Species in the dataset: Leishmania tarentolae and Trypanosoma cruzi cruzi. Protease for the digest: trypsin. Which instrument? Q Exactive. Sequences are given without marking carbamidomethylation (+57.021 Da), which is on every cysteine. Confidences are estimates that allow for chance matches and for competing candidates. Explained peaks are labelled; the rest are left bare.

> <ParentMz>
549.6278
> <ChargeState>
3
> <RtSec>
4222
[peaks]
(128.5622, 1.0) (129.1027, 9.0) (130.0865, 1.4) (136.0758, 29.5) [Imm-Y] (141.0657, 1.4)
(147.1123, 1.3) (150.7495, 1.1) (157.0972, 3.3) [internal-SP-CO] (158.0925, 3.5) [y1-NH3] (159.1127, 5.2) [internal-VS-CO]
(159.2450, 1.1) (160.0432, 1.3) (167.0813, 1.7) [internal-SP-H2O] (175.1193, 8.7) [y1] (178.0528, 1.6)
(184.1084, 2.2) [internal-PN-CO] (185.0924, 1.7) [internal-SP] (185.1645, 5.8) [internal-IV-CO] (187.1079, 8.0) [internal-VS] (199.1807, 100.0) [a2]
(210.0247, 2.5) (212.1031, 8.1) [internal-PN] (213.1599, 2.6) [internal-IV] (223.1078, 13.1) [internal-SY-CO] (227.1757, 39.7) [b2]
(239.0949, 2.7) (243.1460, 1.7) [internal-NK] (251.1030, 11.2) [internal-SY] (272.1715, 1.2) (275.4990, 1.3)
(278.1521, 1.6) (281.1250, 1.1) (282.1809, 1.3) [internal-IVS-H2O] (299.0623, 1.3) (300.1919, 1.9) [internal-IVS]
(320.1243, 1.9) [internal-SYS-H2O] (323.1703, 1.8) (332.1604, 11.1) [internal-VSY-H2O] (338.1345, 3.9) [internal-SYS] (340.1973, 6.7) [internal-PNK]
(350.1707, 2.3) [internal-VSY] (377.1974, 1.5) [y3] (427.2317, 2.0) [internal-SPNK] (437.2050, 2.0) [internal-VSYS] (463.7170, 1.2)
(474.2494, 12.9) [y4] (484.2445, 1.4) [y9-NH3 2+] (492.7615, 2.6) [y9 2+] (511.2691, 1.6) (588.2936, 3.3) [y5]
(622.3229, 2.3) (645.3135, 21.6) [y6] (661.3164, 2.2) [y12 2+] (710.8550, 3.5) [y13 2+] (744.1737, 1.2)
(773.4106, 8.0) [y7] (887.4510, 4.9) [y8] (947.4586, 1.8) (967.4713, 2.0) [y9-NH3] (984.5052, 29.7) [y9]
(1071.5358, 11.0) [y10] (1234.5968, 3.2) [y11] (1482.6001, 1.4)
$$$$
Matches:
  IIVSYSPNKGNPAMR (confidence 99%)
Chemical formula: C72H119N21O21S | Error: +0.3 ppm | Bonds covered: 12 of 14 | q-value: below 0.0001 | Organism: Leishmania tarentolae | Precursor neutral mass: 1645.862 Da | Residues the ladder does not order: A13-M14